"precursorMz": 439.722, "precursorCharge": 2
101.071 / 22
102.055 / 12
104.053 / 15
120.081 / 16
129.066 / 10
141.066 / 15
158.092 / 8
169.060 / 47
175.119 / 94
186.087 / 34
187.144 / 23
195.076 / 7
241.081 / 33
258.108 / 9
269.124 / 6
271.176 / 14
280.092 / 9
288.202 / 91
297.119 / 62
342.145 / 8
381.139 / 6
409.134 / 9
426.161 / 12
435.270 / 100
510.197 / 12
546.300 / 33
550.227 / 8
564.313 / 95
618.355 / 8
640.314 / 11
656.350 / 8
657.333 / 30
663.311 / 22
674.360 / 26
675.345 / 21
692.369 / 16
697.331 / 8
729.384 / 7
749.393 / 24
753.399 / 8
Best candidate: EGQEFLR
Match probability: 99%
Modified residues: none
Chemical formula: C38H59N11O13
Calculated monoisotopic mass: 877.4294 Da
Share of listed intensity explained: 74%
Residues the ladder does not order: none
Interpreted peaks: 175.119: y1, 288.202: y2, 435.270: y3, 564.313: y4, 692.369: y5, 749.393: y6, 158.092: y1-NH3, 271.176: y2-NH3, 546.300: y4-H2O, 674.360: y5-H2O, 675.345: y5-NH3, 169.060: b2-H2O, 297.119: b3-H2O, 426.161: b4-H2O, 102.055: a1, 186.087: int GQ, 258.108: int QE, 101.071: Q immonium, 120.081: F immonium

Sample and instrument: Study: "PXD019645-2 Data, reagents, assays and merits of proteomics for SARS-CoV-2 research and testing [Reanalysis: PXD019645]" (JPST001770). The digestion used trypsin. The experiment used Orbitrap Fusion Lumos as its mass spectrometer.